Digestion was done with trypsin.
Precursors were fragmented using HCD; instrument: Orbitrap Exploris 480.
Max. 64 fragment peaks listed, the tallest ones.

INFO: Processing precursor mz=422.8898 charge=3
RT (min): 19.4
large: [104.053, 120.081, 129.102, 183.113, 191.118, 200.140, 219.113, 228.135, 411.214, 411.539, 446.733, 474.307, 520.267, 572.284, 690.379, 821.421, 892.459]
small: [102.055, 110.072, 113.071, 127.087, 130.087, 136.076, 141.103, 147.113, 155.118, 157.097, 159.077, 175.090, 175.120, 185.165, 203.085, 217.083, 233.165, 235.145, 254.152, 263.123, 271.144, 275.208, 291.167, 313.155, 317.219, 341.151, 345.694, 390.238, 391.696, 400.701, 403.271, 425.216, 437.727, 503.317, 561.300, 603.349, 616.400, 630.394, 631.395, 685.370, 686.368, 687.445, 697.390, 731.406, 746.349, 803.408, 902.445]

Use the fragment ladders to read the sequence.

Precursor record: m/z 422.8898 | charge 3+ | neutral mass 1265.648 Da.

y-ion ladder, read starting at the C-terminus, from H2O plus a proton (19.018):
y1 147.113: +128.095 = K
y2 275.208: +128.095 = K
y3 403.271: +128.063 = Q
y4 474.307: +71.036 = A
y5 603.349: +129.042 = E
y6 690.379: +87.030 = S
y7 821.421: +131.042 = M
y8 892.459: +71.038 = A
Delta (MH+ - last y): 374.20 = a gap that this step does not resolve

These steps get as far as <374.20>AMSEAQKK, leaving the gaps open.

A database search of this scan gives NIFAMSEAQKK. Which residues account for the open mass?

- NIF: calculated 374.195, observed 374.20
Whole peptide: calculated 1265.644 Da, measured 1265.648.

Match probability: 99%
Fragment matches:
- 147.113: y1
- 275.208: y2
- 403.271: y3
- 474.307: y4
- 603.349: y5
- 690.379: y6
- 345.694: y6²⁺
- 821.421: y7
- 411.214: y7²⁺
- 892.459: y8
- 446.733: y8²⁺
- 520.267: y9²⁺
- 228.135: b2
- 129.102: y1-H2O
- 130.087: y1-NH3
- 803.408: y7-H2O
- 437.727: y8-H2O²⁺
- 200.140: a2
- 175.090: internal AM-CO
- 191.118: internal FA-CO
- 203.085: internal AM
- 217.083: internal SE
- 219.113: internal FA
- 102.055: imm. E
- 104.053: imm. M
- 120.081: imm. F